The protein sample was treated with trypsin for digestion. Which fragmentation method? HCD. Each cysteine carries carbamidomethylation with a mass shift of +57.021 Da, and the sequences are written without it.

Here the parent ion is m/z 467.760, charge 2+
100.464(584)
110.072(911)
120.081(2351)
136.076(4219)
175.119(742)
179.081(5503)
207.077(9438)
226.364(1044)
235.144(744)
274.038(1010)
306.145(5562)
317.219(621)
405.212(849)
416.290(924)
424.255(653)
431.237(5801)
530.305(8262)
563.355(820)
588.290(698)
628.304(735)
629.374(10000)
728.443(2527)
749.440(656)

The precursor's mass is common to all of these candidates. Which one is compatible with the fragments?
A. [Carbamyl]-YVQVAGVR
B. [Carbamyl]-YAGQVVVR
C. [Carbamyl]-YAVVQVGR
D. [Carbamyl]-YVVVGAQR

Option D, [Carbamyl]-YVVVGAQR. Match counts for b and y ions: 5 for A, 3 for B, 3 for C and 8 for D.

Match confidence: 0.90
Assigned peaks: 136.076 immonium Y, 175.119 y1, 179.081 a1, 207.077 b1, 306.145 b2, 405.212 b3, 431.237 y4, 530.305 y5, 629.374 y6, 728.443 y7